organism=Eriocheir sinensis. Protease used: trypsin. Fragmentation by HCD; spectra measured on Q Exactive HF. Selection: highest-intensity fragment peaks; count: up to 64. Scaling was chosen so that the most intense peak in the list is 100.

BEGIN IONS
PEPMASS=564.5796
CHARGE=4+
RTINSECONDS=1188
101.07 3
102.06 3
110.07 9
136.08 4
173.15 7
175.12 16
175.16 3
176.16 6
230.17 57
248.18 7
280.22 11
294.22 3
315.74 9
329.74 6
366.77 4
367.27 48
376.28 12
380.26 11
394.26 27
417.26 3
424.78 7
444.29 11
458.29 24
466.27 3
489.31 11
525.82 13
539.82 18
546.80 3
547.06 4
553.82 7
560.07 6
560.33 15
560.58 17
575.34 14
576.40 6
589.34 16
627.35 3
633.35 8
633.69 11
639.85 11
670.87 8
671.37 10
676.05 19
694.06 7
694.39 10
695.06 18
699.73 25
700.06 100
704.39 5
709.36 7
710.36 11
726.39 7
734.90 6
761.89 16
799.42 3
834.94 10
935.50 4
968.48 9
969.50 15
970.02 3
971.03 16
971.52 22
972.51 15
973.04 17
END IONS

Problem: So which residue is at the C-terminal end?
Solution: Lysine, written K.

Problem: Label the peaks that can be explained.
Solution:
376.28  y1 +K[+229.1629]
367.27  y2^2 +K[+229.1629]
424.78  y3^2 +D
489.31  y4^2 +E
553.82  y5^2 +E
589.34  y6^2 +A
670.87  y7^2 +Y
734.90  y8^2 +Q
799.42  y9^2 +E
834.94  y10^2 +A
294.22  b1^2 +[+229.1629]-K[+229.1629]
329.74  b2^2 +A
394.26  b3^2 +E
458.29  b4^2 +Q
539.82  b5^2 +Y
575.34  b6^2 +A
639.85  b7^2 +E
704.39  b8^2 +E
761.89  b9^2 +D
627.35  b10^3 +K[+229.1629]
726.39  y8-NH3^2
560.07  prec-H2O^4
560.33  prec-NH3^4
101.07  immonium Q
102.06  immonium E
136.08  immonium Y
230.17  tag ion
560.58  prec-NH3^4 13C
671.37  y7^2 13C

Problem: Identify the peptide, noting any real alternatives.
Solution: {"[+229.1629]-K[+229.1629]AEQYAEEDK[+229.1629]K[+229.1629]": "99%"}